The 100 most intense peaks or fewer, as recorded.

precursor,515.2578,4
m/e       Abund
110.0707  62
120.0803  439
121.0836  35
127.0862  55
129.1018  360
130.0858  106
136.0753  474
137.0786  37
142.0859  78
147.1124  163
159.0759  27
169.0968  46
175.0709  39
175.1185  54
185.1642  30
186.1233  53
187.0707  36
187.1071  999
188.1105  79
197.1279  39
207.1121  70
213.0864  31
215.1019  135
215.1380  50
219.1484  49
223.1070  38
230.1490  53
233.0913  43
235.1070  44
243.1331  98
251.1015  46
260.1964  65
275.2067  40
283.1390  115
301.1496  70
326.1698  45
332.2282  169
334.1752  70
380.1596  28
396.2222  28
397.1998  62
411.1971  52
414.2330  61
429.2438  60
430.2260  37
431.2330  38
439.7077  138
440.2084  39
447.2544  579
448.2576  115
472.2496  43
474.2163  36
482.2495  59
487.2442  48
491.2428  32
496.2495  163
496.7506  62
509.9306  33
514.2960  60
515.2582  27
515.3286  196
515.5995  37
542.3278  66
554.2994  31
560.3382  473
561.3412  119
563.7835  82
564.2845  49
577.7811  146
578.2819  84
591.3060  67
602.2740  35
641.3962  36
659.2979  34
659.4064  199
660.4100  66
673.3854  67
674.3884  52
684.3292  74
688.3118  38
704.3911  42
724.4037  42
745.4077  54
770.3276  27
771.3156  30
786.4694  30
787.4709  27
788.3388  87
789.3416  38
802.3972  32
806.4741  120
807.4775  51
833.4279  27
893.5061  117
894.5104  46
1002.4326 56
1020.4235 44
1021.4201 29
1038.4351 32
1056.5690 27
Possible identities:
  DVTKEDQGEYSFVIDGKK	near certain, 99%
PTMs: none | Elemental formula: C90H140N22O33 | Error: +3.3 ppm | Matched intensity: 65% | Protein match: Titin (TTN, Q8WZ42) | Residues the ladder does not order: D1-V2, T3-D6, Q7-E9
Fragment assignments: Imm-F at 120.0803; Imm-F M+1 at 121.0836; y1-H2O at 129.1018; y1-NH3 at 130.0858; Imm-Y at 136.0753; Imm-Y M+1 at 137.0786; y1 at 147.1124; internal GE-CO at 159.0759; internal GK at 186.1233; internal GE at 187.0707; a2 at 187.1071; a2 M+1 at 188.1105; internal SF-CO at 207.1121; b2 at 215.1019; internal YS-CO at 223.1070; internal TK at 230.1490; internal YS-H2O at 233.0913; internal SF at 235.1070; internal YS at 251.1015; y2 at 275.2067; internal DGK at 301.1496; y3 at 332.2282; internal SFV at 334.1752; internal IDGK at 414.2330; y4-H2O at 429.2438; y4-NH3 at 430.2260; y4 at 447.2544; y4 M+1 at 448.2576; internal TKED at 474.2163; p^4 at 515.2582; y5-H2O at 542.3278; y5 at 560.3382; y5 M+1 at 561.3412; y6-H2O at 641.3962; y6 at 659.4064; y6 M+1 at 660.4100; b6 at 688.3118; y7 at 806.4741; y7 M+1 at 807.4775; y8 at 893.5061; y8 M+1 at 894.5104; b9 at 1002.4326; y9 at 1056.5690

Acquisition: The sample analysed here came from Homo sapiens. Conditions of this sample: clinical group: histologically normal; time: adult; material: heart; extract: SDS-PAGE gel protein fractionation; method: gel fractionation, LTQ Orbitrap Elite; fraction: 03. Protein digestion was performed with trypsin. Fragmentation mode: HCD.